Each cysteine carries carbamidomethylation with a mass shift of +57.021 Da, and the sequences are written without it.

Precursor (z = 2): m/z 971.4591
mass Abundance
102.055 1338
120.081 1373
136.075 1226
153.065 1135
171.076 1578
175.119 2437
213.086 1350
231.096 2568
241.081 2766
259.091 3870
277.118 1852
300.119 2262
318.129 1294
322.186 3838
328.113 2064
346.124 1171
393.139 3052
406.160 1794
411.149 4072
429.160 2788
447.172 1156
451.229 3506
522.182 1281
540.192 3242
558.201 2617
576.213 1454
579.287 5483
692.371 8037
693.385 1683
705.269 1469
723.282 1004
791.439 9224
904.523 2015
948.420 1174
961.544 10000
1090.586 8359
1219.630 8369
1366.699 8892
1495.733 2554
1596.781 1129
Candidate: EESTEFEEGIVLQEFR (99%)
Mods: none
Chemical formula: C85H128N20O32
Calculated monoisotopic mass: 1940.9004 Da
Precursor mass error: +1.7 ppm
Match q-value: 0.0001
Order taken from the database: none
Labelled peaks: 961.544 is y8; 791.439 is y6; 1366.699 is y11; 1219.630 is y10; 1090.586 is y9; 692.371 is y5; 579.287 is y4; 259.091 is b2; 322.186 is y2; 451.229 is y3; 429.160 is b4-H2O; 241.081 is b2-H2O; 558.201 is b5-H2O; 231.096 is a2; 1495.733 is y12; 175.119 is y1; 328.113 is b3-H2O; 904.523 is y7; 277.118 is int(EF); 406.160 is int(EFE); 705.269 is b6-H2O; 576.213 is b5; 120.081 is immonium F; 102.055 is a1; 318.129 is a3; 346.124 is b3; 447.172 is b4; 1596.781 is y13; 723.282 is b6

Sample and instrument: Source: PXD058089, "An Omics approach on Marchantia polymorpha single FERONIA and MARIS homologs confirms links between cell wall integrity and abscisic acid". The origin of the sample is Marchantia polymorpha. The sample: run type: fraction series; material: thallus with rhizoids; pooled conditions: Tak-1, Tak-2, Mpfer-1, Mpmri-1; extract: strong cation exchange fractionation; fraction: SCX fraction 5. The enzyme used for digestion was trypsin. These are HCD spectra acquired on Q Exactive Plus.